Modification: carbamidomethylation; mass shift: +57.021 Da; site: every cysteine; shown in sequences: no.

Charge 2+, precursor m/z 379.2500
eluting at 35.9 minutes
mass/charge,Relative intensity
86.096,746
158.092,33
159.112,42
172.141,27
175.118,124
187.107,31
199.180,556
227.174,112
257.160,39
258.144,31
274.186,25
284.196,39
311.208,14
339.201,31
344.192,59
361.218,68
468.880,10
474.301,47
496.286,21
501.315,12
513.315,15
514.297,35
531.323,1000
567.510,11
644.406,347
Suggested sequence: ILGLSVR
Confidence: high
Next best: -
Chemical formula: C34H64N10O9
Matched intensity: 96%
Bond coverage: 6 of 6
Protein match: RDD domain containing protein (MSMEI_3171, I7GAU2)
Protein positions: 90-96
Protein's organism: Mycolicibacterium smegmatis
Neutral mass: 756.485 Da
Stretches of unproven order: none
Labelled peaks: 531.323 (y5), 86.096 (imm. L/I), 199.180 (a2), 644.406 (y6), 175.118 (y1), 227.174 (b2), 361.218 (y3), 344.192 (y3-NH3), 474.301 (y4), 159.112 (internal SV-CO), 284.196 (b3), 257.160 (y2-NH3), 514.297 (y5-NH3), 158.092 (y1-NH3), 187.107 (internal SV), 258.144 (internal GLS), 274.186 (y2), 513.315 (y5-H2O)

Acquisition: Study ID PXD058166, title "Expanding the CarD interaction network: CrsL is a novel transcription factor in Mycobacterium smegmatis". The sample material stems from Mycolicibacterium smegmatis. The sample: material: cells; genotype: wild type (untagged); time: stationary phase (24 h); medium: Middlebrook 7H9 with 0.2% glycerol and 0.05% Tween 80; extract: anti-FLAG immunoprecipitation eluate. Protein digestion was performed with trypsin. Measured on Orbitrap Fusion Lumos (HCD).